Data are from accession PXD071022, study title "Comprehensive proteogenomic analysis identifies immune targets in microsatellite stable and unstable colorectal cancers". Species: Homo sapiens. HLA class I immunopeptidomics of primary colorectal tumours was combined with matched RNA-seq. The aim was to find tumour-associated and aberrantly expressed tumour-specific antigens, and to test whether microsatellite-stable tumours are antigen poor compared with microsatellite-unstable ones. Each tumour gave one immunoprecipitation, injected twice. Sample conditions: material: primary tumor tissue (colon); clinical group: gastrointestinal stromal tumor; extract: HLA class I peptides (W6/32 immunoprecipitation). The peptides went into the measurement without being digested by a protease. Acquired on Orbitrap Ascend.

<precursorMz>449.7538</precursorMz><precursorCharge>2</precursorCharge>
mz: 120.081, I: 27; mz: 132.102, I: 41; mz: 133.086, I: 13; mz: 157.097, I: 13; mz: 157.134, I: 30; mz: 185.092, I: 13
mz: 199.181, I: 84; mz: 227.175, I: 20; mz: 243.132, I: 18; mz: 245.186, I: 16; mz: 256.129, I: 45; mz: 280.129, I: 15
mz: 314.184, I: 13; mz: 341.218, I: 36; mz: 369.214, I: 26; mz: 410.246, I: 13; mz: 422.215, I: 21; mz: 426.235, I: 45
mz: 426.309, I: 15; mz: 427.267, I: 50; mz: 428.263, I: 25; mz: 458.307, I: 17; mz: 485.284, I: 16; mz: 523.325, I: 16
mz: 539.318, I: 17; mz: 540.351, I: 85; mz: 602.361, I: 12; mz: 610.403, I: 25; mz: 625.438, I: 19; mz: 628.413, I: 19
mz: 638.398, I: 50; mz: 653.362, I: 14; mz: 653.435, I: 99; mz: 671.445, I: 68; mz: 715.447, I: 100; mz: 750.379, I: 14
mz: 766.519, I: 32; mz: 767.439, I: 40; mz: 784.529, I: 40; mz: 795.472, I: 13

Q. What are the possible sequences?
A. SPAIGLNNL - 99%

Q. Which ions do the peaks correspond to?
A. b3 at 256.129, b5 at 426.235, y1 at 132.102, a4 at 341.218, b4 at 369.214, b6 at 539.318, b7 at 653.362, b8-NH3 at 750.379, b2 at 185.092, a2 at 157.097